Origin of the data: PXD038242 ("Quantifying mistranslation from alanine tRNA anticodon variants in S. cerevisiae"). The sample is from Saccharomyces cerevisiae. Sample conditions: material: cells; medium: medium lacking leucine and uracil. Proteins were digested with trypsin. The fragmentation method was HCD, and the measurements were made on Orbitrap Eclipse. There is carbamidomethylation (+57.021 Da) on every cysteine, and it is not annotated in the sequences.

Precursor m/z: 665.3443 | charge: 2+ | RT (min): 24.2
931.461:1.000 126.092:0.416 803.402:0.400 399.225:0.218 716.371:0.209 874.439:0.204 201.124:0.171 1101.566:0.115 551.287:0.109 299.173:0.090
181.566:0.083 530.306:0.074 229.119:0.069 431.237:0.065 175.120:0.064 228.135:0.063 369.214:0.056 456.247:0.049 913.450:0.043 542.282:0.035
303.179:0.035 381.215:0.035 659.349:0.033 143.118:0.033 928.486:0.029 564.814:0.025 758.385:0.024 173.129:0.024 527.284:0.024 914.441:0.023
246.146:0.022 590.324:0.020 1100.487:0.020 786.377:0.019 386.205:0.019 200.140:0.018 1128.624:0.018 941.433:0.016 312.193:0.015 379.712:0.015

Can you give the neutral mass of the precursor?
Take the m/z, subtract 1.00728, multiply what remains by 2, and you get 1328.674 Da.

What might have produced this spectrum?
DLK(+42.01)GASGEVQQR
Reliability: 99%

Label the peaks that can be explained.
| m/z | ion |
|---|---|
| 931.461 | y9 |
| 126.092 | imm. K(ac)-NH3 |
| 803.402 | y7 |
| 399.225 | b3 |
| 716.371 | y6 |
| 874.439 | y8 |
| 201.124 | a2 |
| 1101.566 | y10 |
| 551.287 | y10++ |
| 299.173 | internal K(+42.01)GA |
| 530.306 | y4 |
| 229.119 | b2 |
| 431.237 | y3 |
| 175.120 | y1 |
| 228.135 | internal K(+42.01)G |
| 456.247 | b4 |
| 913.450 | y9-H2O |
| 542.282 | y10-H2O++ |
| 303.179 | y2 |
| 381.215 | b3-H2O |
| 659.349 | y5 |
| 143.118 | imm. K(ac) |
| 527.284 | b5 |
| 914.441 | y9-NH3 |
| 786.377 | y7-NH3 |
| 386.205 | internal K(+42.01)GAS |
| 200.140 | internal K(+42.01)G-CO |

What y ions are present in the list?
y1, y2, y3, y4, y5, y6, y7, y8, y9 and y10.

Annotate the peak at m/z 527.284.
m/z 527.284 is due to b5, that is, the first 5 residues (DLKGA), charge 1+.

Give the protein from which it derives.
Phospholipid-transporting ATPase DNF1 (DNF1, P32660), residues 754 to 765.

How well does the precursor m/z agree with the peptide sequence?
The m/z calculates to 665.3415, so the error is +4.2 ppm.